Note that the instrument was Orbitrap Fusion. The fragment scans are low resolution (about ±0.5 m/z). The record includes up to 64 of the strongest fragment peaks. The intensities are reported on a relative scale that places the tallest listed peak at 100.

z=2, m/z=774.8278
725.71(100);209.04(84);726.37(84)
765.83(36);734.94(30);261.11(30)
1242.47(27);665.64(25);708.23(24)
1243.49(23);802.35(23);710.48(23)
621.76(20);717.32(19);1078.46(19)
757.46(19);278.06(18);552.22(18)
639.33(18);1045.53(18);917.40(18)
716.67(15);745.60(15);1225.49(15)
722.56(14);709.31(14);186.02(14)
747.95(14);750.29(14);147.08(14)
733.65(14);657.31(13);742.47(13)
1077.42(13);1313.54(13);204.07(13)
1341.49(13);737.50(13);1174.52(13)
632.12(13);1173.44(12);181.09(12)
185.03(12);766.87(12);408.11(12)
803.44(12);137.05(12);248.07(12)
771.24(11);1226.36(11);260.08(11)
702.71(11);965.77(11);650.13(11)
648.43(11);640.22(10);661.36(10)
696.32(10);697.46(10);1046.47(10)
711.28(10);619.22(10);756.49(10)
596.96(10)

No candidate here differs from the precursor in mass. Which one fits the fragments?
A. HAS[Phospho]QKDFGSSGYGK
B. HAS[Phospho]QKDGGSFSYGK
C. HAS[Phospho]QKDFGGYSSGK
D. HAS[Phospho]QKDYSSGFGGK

HAS[Phospho]QKDYSSGFGGK, candidate D. Series b and y, matched ions: 8 for A, 9 for B, 8 for C and 12 for D.

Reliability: firm
Marked peaks: 147.08 [y1+], 181.09 [a2+], 186.02 [y2-H2O+], 204.07 [y2+], 209.04 [b2+], 261.11 [y3+], 278.06 [b3-H3PO4+], 408.11 [y4+], 552.22 [y6+], 621.76 [y12-H3PO4++], 632.12 [b5+], 639.33 [y7+], 657.31 [y13-H3PO4++], 725.71 [precursor-H3PO4++], 765.83 [precursor-H2O++], 802.35 [y8+], 803.44 [y8+ iso1], 917.40 [y9+], 1045.53 [y10+], 1046.47 [y10+ iso1], 1173.44 [y11+], 1242.47 [y12-H3PO4+], 1243.49 [y12-H3PO4+ iso1], 1313.54 [y13-H3PO4+]